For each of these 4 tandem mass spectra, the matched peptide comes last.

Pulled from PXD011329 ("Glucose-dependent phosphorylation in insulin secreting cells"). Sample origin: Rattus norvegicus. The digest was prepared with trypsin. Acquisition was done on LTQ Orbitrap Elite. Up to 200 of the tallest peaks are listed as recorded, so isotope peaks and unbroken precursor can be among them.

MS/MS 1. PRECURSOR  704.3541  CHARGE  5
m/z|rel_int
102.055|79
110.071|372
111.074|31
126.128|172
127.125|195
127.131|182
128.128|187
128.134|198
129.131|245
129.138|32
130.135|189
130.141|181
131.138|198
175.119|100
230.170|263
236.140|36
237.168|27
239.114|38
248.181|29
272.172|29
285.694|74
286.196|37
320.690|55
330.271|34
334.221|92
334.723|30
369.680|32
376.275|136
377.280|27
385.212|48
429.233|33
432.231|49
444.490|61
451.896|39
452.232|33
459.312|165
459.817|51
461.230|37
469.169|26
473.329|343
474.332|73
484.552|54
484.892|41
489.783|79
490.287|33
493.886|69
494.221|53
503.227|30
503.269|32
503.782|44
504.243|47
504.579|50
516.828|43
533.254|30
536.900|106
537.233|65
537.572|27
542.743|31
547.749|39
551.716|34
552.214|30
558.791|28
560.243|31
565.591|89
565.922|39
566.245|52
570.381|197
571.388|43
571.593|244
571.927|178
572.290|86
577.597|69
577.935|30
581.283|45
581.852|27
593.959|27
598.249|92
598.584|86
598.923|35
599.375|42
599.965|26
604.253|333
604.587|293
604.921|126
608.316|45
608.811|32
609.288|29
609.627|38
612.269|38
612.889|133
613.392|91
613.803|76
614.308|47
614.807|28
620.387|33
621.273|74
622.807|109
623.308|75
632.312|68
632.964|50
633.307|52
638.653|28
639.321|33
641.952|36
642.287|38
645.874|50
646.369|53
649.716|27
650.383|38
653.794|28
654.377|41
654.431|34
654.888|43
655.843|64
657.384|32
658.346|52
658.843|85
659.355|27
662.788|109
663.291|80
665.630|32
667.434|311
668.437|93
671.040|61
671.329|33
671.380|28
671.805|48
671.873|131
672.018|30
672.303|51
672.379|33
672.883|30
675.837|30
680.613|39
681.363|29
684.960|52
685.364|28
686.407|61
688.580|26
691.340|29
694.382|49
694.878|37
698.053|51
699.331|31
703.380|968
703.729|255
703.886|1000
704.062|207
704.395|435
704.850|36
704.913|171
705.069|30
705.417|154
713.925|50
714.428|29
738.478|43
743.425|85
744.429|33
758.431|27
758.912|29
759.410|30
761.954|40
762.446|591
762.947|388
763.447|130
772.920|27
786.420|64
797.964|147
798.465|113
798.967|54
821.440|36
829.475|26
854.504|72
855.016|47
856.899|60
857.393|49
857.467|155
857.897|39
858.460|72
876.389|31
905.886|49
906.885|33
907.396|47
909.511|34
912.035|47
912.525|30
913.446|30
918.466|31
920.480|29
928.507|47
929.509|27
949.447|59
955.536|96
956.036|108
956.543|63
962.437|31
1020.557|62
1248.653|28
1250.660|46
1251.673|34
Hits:
1. (tmt)-QRGS(ph)ETGSETHESDLAPSDK(tmt)EAPPPK(tmt) (98%)
Precursor error: -0.0 ppm | Precursor neutral mass: 3516.734 Da | Residues the ladder does not order: Q1-S4, E5-E9, S13-D14, S18-D19, K20-E21
Annotation: imm E = 102.055, imm H = 110.071, imm H iso1 = 111.074, reporter ion = 126.128, reporter ion = 127.125, reporter ion = 127.131, reporter ion = 128.128, reporter ion = 128.134, reporter ion = 129.131, reporter ion = 129.138, reporter ion = 130.135, reporter ion = 130.141, reporter ion = 131.138, intact tag = 230.170, y2(2+) = 237.168, int. TH = 239.114, y3(2+) = 285.694, y3(2+) iso1 = 286.196, b4-H3PO4(2+) = 320.690, y4(2+) = 334.221, y4(2+) iso1 = 334.723, b4(2+) = 369.680, y1 = 376.275, y1 iso1 = 377.280, b5-H3PO4(2+) = 385.212, int. HESD = 469.169, y2 = 473.329, y2 iso1 = 474.332, b11(3+) = 493.886, b11(3+) iso1 = 494.221, b12(3+) = 536.900, b12(3+) iso1 = 537.233, b12(3+) iso2 = 537.572, b8-H2O(2+) = 547.749, y3 = 570.381, y3 iso1 = 571.388, b9-H3PO4(2+) = 572.290, b14(3+) = 604.253, b14(3+) iso1 = 604.587, b14(3+) iso2 = 604.921, b9-H2O(2+) = 612.269, y7(2+) = 612.889, y7(2+) iso1 = 613.392, b9(2+) = 621.273, b10-H3PO4(2+) = 622.807, b10-H3PO4(2+) iso1 = 623.308, b15(3+) = 641.952, b15(3+) iso1 = 642.287, b10-H2O(2+) = 662.788, b10-H2O(2+) iso1 = 663.291, b16(3+) = 665.630, y4 = 667.434, y4 iso1 = 668.437, b10(2+) = 671.805, b10(2+) iso1 = 672.303, b11-H3PO4(2+) = 691.340, y9(2+) = 713.925, y9(2+) iso1 = 714.428, y5 = 738.478, y10(2+) = 762.446, y10(2+) iso1 = 762.947, y10(2+) iso2 = 763.447, int. PSDK(tmt)E = 786.420, y11(2+) = 797.964, y11(2+) iso1 = 798.465, y11(2+) iso2 = 798.967, y12(2+) = 854.504, b14-H3PO4(2+) = 856.899, b14-H3PO4(2+) iso1 = 857.393, b14-H3PO4(2+) iso2 = 857.897, b14(2+) = 905.886, y14(2+) = 955.536, y14(2+) iso1 = 956.036, y14(2+) iso2 = 956.543

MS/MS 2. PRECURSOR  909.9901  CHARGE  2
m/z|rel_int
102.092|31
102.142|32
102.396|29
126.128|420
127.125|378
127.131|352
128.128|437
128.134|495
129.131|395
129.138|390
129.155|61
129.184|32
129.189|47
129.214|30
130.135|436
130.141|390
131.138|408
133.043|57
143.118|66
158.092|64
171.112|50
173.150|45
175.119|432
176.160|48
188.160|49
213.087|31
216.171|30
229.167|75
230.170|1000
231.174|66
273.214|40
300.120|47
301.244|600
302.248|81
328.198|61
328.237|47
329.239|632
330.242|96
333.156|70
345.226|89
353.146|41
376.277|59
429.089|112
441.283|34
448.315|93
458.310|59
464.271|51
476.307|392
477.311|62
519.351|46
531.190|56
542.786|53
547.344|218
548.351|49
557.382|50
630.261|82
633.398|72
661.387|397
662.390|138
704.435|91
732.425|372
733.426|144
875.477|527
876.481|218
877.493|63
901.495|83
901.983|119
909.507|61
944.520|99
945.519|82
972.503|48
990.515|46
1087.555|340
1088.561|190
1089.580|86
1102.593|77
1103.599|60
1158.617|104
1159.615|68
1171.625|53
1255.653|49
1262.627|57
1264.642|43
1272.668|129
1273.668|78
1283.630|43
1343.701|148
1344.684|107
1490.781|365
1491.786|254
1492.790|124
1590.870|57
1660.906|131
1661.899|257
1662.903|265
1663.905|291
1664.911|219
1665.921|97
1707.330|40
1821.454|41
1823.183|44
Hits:
1. (tmt)-VFANAPDSAC(cam)VIGLR (99%)
Precursor error: -0.2 ppm | Source protein: ATP-dependent 6-phosphofructokinase, liver type (Pfkl, P30835) | Precursor neutral mass: 1817.966 Da | Residues the ladder does not order: S8-C10, G13-L14
Annotation: reporter ion = 126.128, reporter ion = 127.125, reporter ion = 127.131, reporter ion = 128.128, reporter ion = 128.134, reporter ion = 129.131, reporter ion = 129.138, reporter ion = 130.135, reporter ion = 130.141, reporter ion = 131.138, imm C(cam) = 133.043, int. IG-CO = 143.118, y1-NH3 = 158.092, int. IG = 171.112, y1 = 175.119, int. PD = 213.087, intact tag = 230.170, intact tag iso1 = 231.174, int. PDS = 300.120, a1 = 301.244, a1 iso1 = 302.248, y3-NH3 = 328.198, b1 = 329.239, b1 iso1 = 330.242, int. FAN = 333.156, y3 = 345.226, y4-NH3 = 441.283, a2 = 448.315, y4 = 458.310, b2 = 476.307, b2 iso1 = 477.311, a3 = 519.351, int. PDSAC(cam) = 531.190, b3 = 547.344, b3 iso1 = 548.351, y5 = 557.382, b4 = 661.387, b4 iso1 = 662.390, b5 = 732.425, b5 iso1 = 733.426, y8 = 875.477, y8 iso1 = 876.481, y9-H2O = 972.503, y9 = 990.515, y10 = 1087.555, y10 iso1 = 1088.561

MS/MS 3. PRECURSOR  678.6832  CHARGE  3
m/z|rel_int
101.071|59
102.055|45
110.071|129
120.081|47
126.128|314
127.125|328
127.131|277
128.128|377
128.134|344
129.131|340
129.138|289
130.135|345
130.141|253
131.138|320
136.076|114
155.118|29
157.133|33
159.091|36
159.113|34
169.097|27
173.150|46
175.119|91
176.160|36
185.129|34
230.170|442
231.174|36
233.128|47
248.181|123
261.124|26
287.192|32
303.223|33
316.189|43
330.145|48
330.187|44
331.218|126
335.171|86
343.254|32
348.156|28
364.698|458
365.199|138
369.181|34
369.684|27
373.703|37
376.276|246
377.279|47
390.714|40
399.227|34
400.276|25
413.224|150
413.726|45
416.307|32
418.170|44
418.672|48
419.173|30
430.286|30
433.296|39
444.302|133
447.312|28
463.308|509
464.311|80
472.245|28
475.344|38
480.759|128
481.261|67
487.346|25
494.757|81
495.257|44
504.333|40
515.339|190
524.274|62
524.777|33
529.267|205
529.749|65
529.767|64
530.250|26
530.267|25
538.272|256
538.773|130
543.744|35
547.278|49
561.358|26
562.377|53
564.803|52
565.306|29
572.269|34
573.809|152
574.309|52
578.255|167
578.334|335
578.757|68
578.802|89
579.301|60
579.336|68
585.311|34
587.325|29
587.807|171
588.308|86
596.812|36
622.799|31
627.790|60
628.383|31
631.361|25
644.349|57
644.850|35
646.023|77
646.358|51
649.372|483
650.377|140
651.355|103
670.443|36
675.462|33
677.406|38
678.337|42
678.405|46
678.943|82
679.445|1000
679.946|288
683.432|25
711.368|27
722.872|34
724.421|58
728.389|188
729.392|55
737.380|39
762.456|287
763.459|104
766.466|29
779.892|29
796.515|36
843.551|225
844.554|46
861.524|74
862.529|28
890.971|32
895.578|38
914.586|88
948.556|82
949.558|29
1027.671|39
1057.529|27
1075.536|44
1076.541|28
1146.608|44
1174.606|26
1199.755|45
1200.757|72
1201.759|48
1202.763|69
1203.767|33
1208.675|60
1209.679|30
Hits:
1. (tmt)-RESGS(ph)PYSVLADSK(tmt) (99%)
Precursor error: +2.0 ppm | Precursor neutral mass: 2033.028 Da | Residues the ladder does not order: R1-G4, P6-Y7
Annotation: imm E = 102.055, reporter ion = 126.128, reporter ion = 127.125, reporter ion = 127.131, reporter ion = 128.128, reporter ion = 128.134, reporter ion = 129.131, reporter ion = 129.138, reporter ion = 130.135, reporter ion = 130.141, reporter ion = 131.138, imm Y = 136.076, int. LA-CO = 157.133, int. LA = 185.129, intact tag = 230.170, intact tag iso1 = 231.174, int. PY-CO = 233.128, int. PY = 261.124, int. PYS-H2O = 330.145, b4(2+) = 330.187, int. PYS = 348.156, b5-H3PO4(2+) = 364.698, b5-H3PO4(2+) iso1 = 365.199, y1 = 376.276, y1 iso1 = 377.279, int. VLAD = 399.227, b6-H3PO4(2+) = 413.224, b6-H3PO4(2+) iso1 = 413.726, y2 = 463.308, y2 iso1 = 464.311, b7-H3PO4(2+) = 494.757, b7-H3PO4(2+) iso1 = 495.257, b8-H3PO4(2+) = 538.272, b8-H3PO4(2+) iso1 = 538.773, b7(2+) = 543.744, b8-H2O(2+) = 578.255, y3 = 578.334, b8-H2O(2+) iso1 = 578.757, b9-H3PO4(2+) = 587.807, b9-H3PO4(2+) iso1 = 588.308, b9-H2O(2+) = 627.790, y4-H2O = 631.361, b10-H3PO4(2+) = 644.349, b10-H3PO4(2+) iso1 = 644.850, parent-H3PO4(3+) = 646.023, parent-H3PO4(3+) iso1 = 646.358, y4 = 649.372, y4 iso1 = 650.377, b5-H3PO4 = 728.389, b5-H3PO4 iso1 = 729.392, b12-H3PO4(2+) = 737.380, y5 = 762.456, y5 iso1 = 763.459, y6 = 861.524, y6 iso1 = 862.529, y7 = 948.556, y7 iso1 = 949.558, b8-H3PO4 = 1075.536, b8-H3PO4 iso1 = 1076.541, b9-H3PO4 = 1174.606, y9 = 1208.675, y9 iso1 = 1209.679

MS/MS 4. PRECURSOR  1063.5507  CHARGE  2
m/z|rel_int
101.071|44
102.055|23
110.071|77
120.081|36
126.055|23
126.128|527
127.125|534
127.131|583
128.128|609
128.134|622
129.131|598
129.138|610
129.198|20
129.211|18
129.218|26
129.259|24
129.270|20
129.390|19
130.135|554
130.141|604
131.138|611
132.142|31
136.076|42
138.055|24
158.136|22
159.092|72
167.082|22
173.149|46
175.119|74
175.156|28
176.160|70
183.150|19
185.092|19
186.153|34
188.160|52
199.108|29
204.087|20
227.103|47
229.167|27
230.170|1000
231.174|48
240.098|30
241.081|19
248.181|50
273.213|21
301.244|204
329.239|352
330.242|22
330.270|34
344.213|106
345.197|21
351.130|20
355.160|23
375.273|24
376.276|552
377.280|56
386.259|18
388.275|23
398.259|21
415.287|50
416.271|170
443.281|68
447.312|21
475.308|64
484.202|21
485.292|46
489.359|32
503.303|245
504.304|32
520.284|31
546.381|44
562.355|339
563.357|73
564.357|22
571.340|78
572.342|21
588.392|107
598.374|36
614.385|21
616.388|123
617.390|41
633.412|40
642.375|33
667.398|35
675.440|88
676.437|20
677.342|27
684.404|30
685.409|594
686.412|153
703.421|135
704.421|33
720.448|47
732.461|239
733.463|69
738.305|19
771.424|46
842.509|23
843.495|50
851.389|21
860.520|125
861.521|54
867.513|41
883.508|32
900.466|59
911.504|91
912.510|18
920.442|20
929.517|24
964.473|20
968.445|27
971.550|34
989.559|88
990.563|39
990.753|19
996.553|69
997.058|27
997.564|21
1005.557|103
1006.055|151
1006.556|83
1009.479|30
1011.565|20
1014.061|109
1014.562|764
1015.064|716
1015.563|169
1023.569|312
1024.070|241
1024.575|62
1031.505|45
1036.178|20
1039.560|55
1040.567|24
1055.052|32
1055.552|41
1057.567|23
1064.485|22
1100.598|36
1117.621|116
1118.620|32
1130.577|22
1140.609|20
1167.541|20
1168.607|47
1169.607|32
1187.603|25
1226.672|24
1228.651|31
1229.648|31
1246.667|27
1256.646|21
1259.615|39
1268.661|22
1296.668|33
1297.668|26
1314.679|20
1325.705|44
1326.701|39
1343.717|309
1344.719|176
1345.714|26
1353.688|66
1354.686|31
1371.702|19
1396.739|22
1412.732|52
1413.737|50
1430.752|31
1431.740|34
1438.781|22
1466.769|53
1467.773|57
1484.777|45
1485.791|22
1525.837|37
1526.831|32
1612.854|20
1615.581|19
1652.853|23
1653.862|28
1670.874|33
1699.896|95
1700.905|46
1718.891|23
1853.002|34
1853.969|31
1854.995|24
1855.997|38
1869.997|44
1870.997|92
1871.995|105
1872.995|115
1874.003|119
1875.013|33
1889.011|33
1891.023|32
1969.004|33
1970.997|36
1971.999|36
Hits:
1. (tmt)-VSSLS(ph)PEQEQGLWK(tmt) (99%)
Precursor error: +0.3 ppm | Source protein: Protein FAM76B (Fam76b, A0A8I6AI20) | Precursor neutral mass: 2125.087 Da | Residues the ladder does not order: none
Annotation: imm Q = 101.071, imm E = 102.055, reporter ion = 126.128, reporter ion = 127.125, reporter ion = 127.131, reporter ion = 128.128, reporter ion = 128.134, reporter ion = 129.131, reporter ion = 129.138, reporter ion = 130.135, reporter ion = 130.141, reporter ion = 131.138, reporter ion iso1 = 132.142, imm W = 159.092, int. PE-CO = 199.108, int. PE = 227.103, intact tag = 230.170, intact tag iso1 = 231.174, a1 = 301.244, b1 = 329.239, b1 iso1 = 330.242, int. PEQ = 355.160, y1 = 376.276, y1 iso1 = 377.280, a2 = 388.275, b2-H2O = 398.259, b2 = 416.271, a3 = 475.308, int. PEQE = 484.202, b3-H2O = 485.292, b3 = 503.303, b3 iso1 = 504.304, y2 = 562.355, y2 iso1 = 563.357, y2 iso2 = 564.357, a4 = 588.392, b4-H2O = 598.374, b4 = 616.388, b4 iso1 = 617.390, y3 = 675.440, y3 iso1 = 676.437, b5-H3PO4 = 685.409, b5-H3PO4 iso1 = 686.412, y4 = 732.461, y4 iso1 = 733.463, y5-NH3 = 843.495, y5 = 860.520, y5 iso1 = 861.521, b7-H3PO4 = 911.504, b7-H3PO4 iso1 = 912.510, y6-H2O = 971.550, y6 = 989.559, y6 iso1 = 990.563, b7 = 1009.479, parent-H3PO4(2+) = 1014.562, parent-H3PO4(2+) iso1 = 1015.064, parent-H3PO4(2+) iso2 = 1015.563, b8-H3PO4 = 1039.560, b8-H3PO4 iso1 = 1040.567, y7-NH3 = 1100.598, y7 = 1117.621, y7 iso1 = 1118.620, b9-H3PO4 = 1168.607, b9-H3PO4 iso1 = 1169.607, y8-H2O = 1228.651, y8-H2O iso1 = 1229.648, y8 = 1246.667, b10-H3PO4 = 1296.668, b10-H3PO4 iso1 = 1297.668, y9-H2O = 1325.705, y9-H2O iso1 = 1326.701, y9 = 1343.717, y9 iso1 = 1344.719, y9 iso2 = 1345.714, b11-H3PO4 = 1353.688, b11-H3PO4 iso1 = 1354.686, y10-H3PO4 = 1412.732, y10-H3PO4 iso1 = 1413.737, b12-H3PO4 = 1466.769, b12-H3PO4 iso1 = 1467.773, y12-H3PO4 = 1612.854, b13-H3PO4 = 1652.853, b13-H3PO4 iso1 = 1653.862, y13-H3PO4 = 1699.896, y13-H3PO4 iso1 = 1700.905